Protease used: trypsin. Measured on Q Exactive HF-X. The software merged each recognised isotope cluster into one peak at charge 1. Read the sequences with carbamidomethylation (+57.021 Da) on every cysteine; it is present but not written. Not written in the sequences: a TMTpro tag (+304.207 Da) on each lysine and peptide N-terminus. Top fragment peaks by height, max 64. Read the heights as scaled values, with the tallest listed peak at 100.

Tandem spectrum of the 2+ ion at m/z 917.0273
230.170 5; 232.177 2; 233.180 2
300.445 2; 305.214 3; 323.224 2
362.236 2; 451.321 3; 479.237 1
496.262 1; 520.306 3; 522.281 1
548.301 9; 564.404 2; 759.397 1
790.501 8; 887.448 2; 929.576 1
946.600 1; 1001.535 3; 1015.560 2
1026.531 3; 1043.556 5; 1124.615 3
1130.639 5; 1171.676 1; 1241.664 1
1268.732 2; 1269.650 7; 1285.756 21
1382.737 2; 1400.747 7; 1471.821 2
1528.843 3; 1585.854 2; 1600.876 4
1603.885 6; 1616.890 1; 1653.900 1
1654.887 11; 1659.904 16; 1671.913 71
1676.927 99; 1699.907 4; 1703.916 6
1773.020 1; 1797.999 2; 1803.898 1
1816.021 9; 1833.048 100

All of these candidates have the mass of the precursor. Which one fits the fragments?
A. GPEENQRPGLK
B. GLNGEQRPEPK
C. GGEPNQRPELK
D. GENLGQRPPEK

Candidate C.

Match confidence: 99%
Interpreted peaks:
cleaved tag 305.214
b1 362.236
y1 451.321
a3 520.306
b7^2 522.281
b3 548.301
y2 564.404
b5 759.397
y4 790.501
b6 887.448
y5-NH3 929.576
y5 946.600
a7 1015.560
b7-NH3 1026.531
b7 1043.556
y7-NH3 1171.676
a9 1241.664
y8-NH3 1268.732
b9 1269.650
y8 1285.756
b10 1382.737
y10 1471.821
precursor 1833.048